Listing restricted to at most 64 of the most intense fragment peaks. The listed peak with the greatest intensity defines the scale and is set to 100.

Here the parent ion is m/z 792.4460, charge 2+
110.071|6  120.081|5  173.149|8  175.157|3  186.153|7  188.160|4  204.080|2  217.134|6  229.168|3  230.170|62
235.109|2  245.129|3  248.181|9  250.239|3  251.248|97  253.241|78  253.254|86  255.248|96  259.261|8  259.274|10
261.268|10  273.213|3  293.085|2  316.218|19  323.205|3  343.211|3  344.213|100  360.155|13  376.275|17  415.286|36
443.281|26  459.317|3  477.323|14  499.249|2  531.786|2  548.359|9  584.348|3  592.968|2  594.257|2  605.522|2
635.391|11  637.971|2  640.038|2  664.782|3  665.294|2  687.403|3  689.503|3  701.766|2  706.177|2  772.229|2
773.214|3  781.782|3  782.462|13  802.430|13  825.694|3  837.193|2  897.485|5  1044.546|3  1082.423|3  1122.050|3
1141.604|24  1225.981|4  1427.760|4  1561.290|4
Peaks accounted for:
376.28 y1 +K[TMT6plex]
477.32 y2 +T
548.36 y3 +A
635.39 y4 +S
782.46 y5 +F
897.49 y6 +N[Deamidated]
1044.55 y7 +F
1141.60 y8 +P
344.21 b1 +[TMT6plex]-N
443.28 b2 +V
687.40 b4 +PF
802.43 b5 +N[Deamidated]
459.32 y2-H2O
316.22 a1
415.29 a2
360.16 internal PFN[Deamidated]
594.26 internal PFN[Deamidated]FS
665.29 internal PFN[Deamidated]FSA
120.08 F immonium
230.17 cleaved tag
Proposed peptides:
#1 [TMT6plex]-NVPFN[Deamidated]FSATK[TMT6plex], 99%
Mods: a TMT 6/10/11-plex tag on the N-terminus, deamidation on N5 and a TMT 6/10/11-plex tag on K10; Formula: C68[13C]8H116N14[15N]2O20; Cleavages seen: 9 of 9; Measured neutral mass: 1582.877 Da

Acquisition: The sample analysed here came from Mytilus galloprovincialis. Sample details: material: oocytes; multiplexed conditions: seawater control, DMSO 1.5 M, ethylene glycol 1.5 M, each cryoprotectant with flash freezing or monitored slow freezing; fraction: 7. Peptides were produced with trypsin as the protease. Instrument for these spectra: LTQ Orbitrap Elite.